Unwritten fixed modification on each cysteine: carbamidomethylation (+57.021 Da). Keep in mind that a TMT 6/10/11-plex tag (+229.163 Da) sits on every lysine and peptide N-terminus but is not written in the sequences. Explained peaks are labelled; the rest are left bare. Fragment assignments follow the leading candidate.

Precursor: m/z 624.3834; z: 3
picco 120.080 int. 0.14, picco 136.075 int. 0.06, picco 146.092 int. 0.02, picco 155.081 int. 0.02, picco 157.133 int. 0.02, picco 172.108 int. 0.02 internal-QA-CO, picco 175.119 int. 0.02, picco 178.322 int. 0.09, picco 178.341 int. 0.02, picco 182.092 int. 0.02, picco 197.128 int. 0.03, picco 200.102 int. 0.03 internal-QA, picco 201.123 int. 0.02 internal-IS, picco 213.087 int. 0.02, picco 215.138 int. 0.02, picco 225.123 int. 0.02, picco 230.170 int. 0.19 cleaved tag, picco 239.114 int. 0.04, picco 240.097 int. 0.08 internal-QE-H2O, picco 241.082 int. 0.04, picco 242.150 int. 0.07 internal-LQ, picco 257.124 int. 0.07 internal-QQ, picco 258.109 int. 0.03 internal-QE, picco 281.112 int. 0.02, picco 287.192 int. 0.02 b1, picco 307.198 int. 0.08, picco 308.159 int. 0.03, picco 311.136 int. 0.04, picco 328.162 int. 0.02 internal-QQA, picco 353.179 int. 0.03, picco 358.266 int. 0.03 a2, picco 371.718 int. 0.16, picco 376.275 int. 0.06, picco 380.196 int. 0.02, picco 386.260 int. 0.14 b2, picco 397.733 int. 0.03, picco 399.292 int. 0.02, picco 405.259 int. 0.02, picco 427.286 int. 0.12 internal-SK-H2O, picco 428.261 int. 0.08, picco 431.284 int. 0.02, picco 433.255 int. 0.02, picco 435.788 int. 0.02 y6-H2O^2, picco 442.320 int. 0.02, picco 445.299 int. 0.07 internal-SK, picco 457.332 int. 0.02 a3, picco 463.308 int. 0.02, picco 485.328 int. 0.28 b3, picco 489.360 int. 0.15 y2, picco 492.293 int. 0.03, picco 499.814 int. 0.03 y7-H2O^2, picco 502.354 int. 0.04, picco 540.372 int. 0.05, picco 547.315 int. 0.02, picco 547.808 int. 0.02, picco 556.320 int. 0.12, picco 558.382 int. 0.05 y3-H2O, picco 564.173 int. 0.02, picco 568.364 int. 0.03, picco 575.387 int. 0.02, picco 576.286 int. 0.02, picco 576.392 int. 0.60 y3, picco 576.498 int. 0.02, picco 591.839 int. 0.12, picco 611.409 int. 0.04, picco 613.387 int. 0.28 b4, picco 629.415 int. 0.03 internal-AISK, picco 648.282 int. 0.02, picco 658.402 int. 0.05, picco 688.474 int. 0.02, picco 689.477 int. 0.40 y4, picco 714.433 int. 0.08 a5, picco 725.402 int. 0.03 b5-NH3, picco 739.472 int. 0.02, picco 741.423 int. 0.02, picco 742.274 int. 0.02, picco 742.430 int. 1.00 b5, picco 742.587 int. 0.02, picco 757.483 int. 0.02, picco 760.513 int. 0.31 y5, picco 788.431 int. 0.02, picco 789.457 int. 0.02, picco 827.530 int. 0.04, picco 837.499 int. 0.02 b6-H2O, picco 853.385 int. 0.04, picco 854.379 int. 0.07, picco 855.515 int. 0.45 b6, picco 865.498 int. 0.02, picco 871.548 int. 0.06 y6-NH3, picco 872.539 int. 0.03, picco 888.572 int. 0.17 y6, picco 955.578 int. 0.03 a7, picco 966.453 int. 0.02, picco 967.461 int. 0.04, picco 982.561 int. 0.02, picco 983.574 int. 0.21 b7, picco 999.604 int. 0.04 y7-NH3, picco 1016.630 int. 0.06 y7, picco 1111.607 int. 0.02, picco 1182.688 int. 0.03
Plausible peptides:
* GVVQELQQAISKL | very high
Mods: only the fixed ones
Chemical formula: C78[13C]8H149N19[15N]2O24
Theoretical neutral mass: 1870.1293 Da
Precursor error: -0.5 ppm
Intensity explained: 69%
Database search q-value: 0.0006
Protein's organism: Homo sapiens
Observed mass: 1870.128 Da
Termini: one end was not made by the enzyme
Order not fixed by the main ion series: K12-L13

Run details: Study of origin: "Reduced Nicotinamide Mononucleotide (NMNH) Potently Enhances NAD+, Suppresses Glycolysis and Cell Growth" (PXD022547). This sample is of Homo sapiens origin. The proteins were cleaved with trypsin. The measurements used Orbitrap Fusion Lumos as the mass spectrometer and HCD for fragmentation.